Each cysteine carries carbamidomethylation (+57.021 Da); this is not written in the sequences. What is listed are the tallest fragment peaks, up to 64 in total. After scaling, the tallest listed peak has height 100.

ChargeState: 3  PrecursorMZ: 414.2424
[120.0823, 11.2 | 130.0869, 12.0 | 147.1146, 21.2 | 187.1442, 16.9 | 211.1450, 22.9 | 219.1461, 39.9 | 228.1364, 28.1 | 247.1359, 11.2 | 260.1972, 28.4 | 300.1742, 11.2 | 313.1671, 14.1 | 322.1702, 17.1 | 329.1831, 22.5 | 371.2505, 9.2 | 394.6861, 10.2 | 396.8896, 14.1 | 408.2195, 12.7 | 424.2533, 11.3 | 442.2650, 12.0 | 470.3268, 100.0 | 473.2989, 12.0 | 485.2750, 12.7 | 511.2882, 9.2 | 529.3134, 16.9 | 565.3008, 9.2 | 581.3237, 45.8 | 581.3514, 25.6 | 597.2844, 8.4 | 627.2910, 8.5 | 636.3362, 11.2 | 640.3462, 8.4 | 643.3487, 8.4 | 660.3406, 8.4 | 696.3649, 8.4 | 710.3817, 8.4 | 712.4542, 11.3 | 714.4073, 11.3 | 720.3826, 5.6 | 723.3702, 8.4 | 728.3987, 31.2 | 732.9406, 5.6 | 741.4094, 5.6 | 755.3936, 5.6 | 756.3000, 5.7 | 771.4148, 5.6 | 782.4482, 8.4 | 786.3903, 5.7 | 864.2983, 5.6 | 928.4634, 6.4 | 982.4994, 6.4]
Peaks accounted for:
147.11,y1
260.20,y2
187.14,y3++
470.33,y4
228.14,b2
329.18,b3
442.27,b4
643.35,b6
771.41,b7
130.09,y1-NH3
782.45,y7-NH3
424.25,b4-H2O
511.29,b5-H2O
Interpretation: VQTLSNQPLLK
Estimated confidence: 0.99
Modified residues: none; Molecular formula: C55H97N15O17; Monoisotopic mass: 1239.7187 Da; Bonds covered: 8 of 10; Species: Homo sapiens

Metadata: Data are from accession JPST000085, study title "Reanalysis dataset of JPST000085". Organism of origin: Homo sapiens. Experimental condition: strain: 585A1 induced pluripotent stem cell line; material: cells. Protease: trypsin. Instrument for these spectra: TripleTOF 5600.